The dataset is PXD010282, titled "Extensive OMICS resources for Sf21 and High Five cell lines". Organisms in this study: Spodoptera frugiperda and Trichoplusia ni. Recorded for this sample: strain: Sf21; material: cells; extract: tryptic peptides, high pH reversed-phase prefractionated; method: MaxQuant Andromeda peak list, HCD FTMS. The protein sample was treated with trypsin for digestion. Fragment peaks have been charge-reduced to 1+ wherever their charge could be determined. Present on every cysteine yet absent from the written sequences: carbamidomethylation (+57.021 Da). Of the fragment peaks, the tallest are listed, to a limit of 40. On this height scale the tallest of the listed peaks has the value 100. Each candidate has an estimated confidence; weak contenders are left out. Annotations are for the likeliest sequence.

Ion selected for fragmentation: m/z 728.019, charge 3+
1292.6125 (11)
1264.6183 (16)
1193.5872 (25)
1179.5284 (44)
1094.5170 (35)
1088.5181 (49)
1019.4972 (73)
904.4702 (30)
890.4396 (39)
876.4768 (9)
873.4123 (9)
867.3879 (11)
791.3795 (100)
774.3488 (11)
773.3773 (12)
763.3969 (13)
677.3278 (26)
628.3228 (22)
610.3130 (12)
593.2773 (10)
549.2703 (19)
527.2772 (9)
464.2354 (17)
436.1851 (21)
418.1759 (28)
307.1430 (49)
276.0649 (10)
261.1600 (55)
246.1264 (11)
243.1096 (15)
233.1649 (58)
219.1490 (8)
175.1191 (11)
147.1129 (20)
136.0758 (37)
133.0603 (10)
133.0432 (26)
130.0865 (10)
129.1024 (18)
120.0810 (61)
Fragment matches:
y1-H2O	129.1024
y1-NH3	130.0865
imm. C(cam)	133.0432
imm. Y	136.0758
y1	147.1129
int NGA	243.1096
int DC	276.0649
y2	307.1430
y3-H2O	418.1759
y3	436.1851
b4	527.2772
y4	549.2703
b5-H2O	610.3130
b5	628.3228
y6	677.3278
a6	763.3969
b6-H2O	773.3773
b6	791.3795
y8-NH3	873.4123
a7	876.4768
y8	890.4396
b7	904.4702
b8	1019.4972
b9	1179.5284
a10	1264.6183
b10	1292.6125
ID: RPCITYLDCIVNGAIECK (0.99)
Formula: C92H152N26O29S3
Backbone bonds with an ion: 12 of 17
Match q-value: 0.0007
Observed mass: 2181.035 Da
Residues whose order the peaks leave open: R1-I4, V11-N12, G13-A14